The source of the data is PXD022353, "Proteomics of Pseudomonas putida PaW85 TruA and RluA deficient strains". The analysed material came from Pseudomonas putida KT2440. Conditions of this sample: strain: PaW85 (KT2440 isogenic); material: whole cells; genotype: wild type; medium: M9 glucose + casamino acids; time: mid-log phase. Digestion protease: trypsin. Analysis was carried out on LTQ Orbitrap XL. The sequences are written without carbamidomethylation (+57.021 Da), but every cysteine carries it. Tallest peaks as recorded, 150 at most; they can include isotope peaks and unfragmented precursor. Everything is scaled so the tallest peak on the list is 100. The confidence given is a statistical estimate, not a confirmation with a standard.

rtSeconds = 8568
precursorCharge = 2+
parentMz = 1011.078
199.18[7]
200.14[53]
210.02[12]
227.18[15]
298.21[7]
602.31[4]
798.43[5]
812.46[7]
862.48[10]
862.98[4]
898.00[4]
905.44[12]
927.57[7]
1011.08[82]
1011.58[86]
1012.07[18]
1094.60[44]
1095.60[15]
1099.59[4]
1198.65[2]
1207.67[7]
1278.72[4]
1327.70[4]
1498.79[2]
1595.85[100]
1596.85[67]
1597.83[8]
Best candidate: LIAKPGYALPGQPEGALIGR
Posterior probability: 90%
Bond coverage: 8 of 19; Source protein: Dehydrogenase subunit (PP_1661, Q88MB3); Location: 677-696; Organism: Pseudomonas putida; Observed mass: 2020.141 Da; Residues the ladder does not order: G6-Y7, P10-Q12, P13-R20
Fragment matches: y8 (812.46), y11 (1094.60), y12 (1207.67), y13 (1278.72), y15 (1498.79), y16 (1595.85), y16 2+ (798.43), y17 2+ (862.48), y18 2+ (898.00), b2 (227.18), b3 (298.21), b9 (927.57), a2 (199.18), precursor 2+ (1011.08), internal AK (200.14), y17 2+ isotope (862.98), precursor 2+ isotope (1011.58), y11 isotope (1095.60), y16 isotope (1596.85)